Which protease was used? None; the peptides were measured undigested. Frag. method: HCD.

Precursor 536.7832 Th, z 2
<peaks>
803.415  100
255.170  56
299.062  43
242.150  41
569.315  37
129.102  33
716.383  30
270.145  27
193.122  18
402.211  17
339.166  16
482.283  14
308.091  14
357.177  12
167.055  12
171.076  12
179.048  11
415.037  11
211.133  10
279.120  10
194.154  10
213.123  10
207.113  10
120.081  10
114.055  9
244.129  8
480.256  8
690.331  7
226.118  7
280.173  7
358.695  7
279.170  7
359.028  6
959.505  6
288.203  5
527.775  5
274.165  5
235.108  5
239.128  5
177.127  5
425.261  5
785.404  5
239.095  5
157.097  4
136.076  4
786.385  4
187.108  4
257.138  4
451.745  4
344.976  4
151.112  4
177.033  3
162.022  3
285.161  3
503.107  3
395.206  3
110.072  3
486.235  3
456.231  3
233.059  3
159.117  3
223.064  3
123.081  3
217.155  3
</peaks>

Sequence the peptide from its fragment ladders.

Since the precursor at m/z 536.7832 has charge 2+, its neutral mass is 1071.552 Da.

y series read C-terminus first; origin at water plus a proton (19.018):
y2 288.203: +269.185 = maybe L/I + R; order not shown
y3 425.261: +137.058 = H
y4 482.283: +57.022 = G
y5 569.315: +87.032 = S
y6 716.383: +147.068 = F
y7 803.415: +87.032 = S
y(n) 959.505: +156.090 = maybe R, or G + V; order not shown
Step from the last y ion to MH+: 113.05 = A with the terminal +42.01

Reading from the N-terminal end, the b series starts at a proton (1.007):
b1 114.055: +113.048 = A with the terminal +42.01
b2 171.076: +57.021 = G
b3 270.145: +99.069 = V
b4 357.177: +87.032 = S

What the steps support is [+42.0106]-AGVSFSGH[gap 269.185]; they leave the rest open.

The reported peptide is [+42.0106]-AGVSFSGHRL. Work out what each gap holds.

RL weighs 269.185, for the gap of 269.185.
Calculated mass 1071.546 Da; observed 1071.552 Da.

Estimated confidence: firm
Explained peaks: [(110.072, "imm H"), (114.055, "b1"), (120.081, "imm F"), (129.102, "int(GV-CO)"), (157.097, "int(GV)"), (171.076, "b2"), (187.108, "int(VS)"), (207.113, "int(SF-CO)"), (226.118, "int(GVS-H2O)"), (235.108, "int(SF)"), (242.150, "a3"), (244.129, "int(GVS)"), (270.145, "b3"), (285.161, "y5++"), (288.203, "y2"), (339.166, "b4-H2O"), (357.177, "b4"), (358.695, "y6++"), (402.211, "y7++"), (425.261, "y3"), (451.745, "y8++"), (480.256, "y9++"), (482.283, "y4"), (486.235, "b5-H2O"), (527.775, "p-H2O++"), (569.315, "y5"), (716.383, "y6"), (785.404, "y7-H2O"), (786.385, "y7-NH3"), (803.415, "y7"), (959.505, "y9")]